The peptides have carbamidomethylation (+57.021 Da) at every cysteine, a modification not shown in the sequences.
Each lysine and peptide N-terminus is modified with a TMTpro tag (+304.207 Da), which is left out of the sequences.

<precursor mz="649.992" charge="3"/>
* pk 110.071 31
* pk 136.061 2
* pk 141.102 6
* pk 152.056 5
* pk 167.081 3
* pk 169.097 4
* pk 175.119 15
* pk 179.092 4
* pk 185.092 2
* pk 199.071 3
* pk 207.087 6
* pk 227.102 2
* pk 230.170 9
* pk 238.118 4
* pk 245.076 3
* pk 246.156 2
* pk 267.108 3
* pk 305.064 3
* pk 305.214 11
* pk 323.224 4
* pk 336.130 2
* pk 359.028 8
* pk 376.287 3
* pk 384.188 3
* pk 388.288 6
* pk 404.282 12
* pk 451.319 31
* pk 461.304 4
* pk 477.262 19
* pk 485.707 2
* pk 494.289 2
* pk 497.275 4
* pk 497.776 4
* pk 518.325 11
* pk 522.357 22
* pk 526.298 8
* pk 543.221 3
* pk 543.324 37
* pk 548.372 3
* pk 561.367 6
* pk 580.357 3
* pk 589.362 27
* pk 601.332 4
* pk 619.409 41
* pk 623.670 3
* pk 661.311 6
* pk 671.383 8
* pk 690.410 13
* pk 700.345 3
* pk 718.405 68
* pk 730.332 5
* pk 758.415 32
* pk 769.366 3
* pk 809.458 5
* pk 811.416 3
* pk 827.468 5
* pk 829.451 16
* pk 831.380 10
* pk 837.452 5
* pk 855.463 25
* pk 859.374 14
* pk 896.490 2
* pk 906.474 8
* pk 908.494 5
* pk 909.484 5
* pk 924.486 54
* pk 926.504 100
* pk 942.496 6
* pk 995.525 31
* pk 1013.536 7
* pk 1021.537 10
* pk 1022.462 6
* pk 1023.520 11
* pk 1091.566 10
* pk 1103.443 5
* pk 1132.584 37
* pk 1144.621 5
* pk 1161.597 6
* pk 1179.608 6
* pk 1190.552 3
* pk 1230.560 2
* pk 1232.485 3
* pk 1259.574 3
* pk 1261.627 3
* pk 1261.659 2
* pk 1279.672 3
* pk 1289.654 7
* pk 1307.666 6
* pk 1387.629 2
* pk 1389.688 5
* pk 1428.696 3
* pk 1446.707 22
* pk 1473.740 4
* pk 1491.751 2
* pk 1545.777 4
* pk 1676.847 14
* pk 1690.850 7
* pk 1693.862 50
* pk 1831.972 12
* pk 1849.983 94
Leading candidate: VGGAEHS[+79.9663]PASQPSLAR
Match confidence: firm, 99%
Competing matches: none
Modifications: phosphorylation on S7; Formula: C73[13C]7H132N23[15N]2O29P; Matched intensity: 57%; Cleavages seen: 13 of 15; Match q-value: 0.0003; Source protein: Lipase maturation factor 1 (Lmf1, Q3U3R4); Position in protein: 20-35; Protein's organism: Mus musculus; Neutral mass: 1946.954 Da; Residues whose order the peaks leave open: P12-L14
Annotation:
mz,ion
110.07,immonium H
141.10,int. PA-CO
167.08,int. PS-H2O
169.10,int. PA
175.12,y1
185.09,int. PS
246.16,y2
267.11,int. EH
305.06,int. HS[+79.9663]
305.21,cleaved tag
376.29,a1
384.19,int. PASQ
404.28,b1
461.30,b2
518.33,b3
526.30,y5-NH3
543.32,y5
561.37,a4
589.36,b4
671.38,y6
690.41,a5
718.41,b5
758.42,y7
827.47,a6
829.45,y8
837.45,b6-H2O
855.46,b6
908.49,y9-H2O
909.48,y9-NH3
924.49,b7-H3PO4
926.50,y9
995.53,y10-H3PO4
1021.54,b8-H3PO4
1022.46,b7
1132.58,y11-H3PO4
1179.61,b10-H3PO4
1190.55,b9
1230.56,y11
1259.57,b10-H2O
1261.63,y12-H3PO4
1307.67,b11-H3PO4
1387.63,b11-H2O
1389.69,y14-H3PO4
1446.71,y15-H3PO4
1491.75,b13-H3PO4

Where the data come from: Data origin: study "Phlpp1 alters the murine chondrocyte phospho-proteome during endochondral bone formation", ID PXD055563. Source organism: Mus musculus. The protein sample was treated with trypsin for digestion. Recorded on Orbitrap Fusion Lumos.